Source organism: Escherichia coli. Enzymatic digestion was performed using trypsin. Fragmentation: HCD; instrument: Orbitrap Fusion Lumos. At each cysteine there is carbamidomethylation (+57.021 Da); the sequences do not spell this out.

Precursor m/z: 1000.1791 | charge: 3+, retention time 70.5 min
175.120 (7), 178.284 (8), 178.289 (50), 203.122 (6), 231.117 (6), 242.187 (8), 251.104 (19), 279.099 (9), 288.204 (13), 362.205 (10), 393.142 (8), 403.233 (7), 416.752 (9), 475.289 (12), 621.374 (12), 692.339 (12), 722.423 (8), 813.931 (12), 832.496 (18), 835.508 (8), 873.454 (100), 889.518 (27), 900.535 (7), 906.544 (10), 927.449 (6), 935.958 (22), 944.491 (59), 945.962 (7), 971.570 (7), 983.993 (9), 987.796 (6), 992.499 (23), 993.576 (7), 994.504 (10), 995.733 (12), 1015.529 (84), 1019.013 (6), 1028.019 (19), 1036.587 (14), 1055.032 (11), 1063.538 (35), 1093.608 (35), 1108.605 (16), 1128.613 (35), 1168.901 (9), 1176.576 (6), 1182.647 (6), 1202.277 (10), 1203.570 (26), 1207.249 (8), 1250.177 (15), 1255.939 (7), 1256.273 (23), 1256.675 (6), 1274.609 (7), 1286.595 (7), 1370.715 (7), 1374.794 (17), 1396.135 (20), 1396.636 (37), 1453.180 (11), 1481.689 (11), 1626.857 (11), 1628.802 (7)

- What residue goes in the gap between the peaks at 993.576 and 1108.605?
  Gap: 115.029 | Match: aspartate (D) | Residue mass: 115.027

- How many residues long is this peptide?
  It contains 27 residues.

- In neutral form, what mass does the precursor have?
  With 1.00728 as the proton mass, (m/z − 1.00728) × 3 = 2997.515 Da.

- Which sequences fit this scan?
  GHISLITLASDPEMYNQLAAPMLEDLR
Conf.: 99%

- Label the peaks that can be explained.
    175.120 y1
  288.204 y2
  403.233 y3
  873.454 y7
  944.491 y8
  1015.529 y9
  1128.613 y10
  1256.675 y11
  1370.715 y12
  945.962 y16++
  621.374 b6
  722.423 b7
  835.508 b8
  906.544 b9
  993.576 b10
  1108.605 b11
  1628.802 b15
  935.958 b17++
  992.499 b18++
  1028.019 b19++
  1063.538 b20++
  983.993 b18-NH3++
  1019.013 b19-H2O++
  1055.032 b20-NH3++
  994.504 parent-NH3+++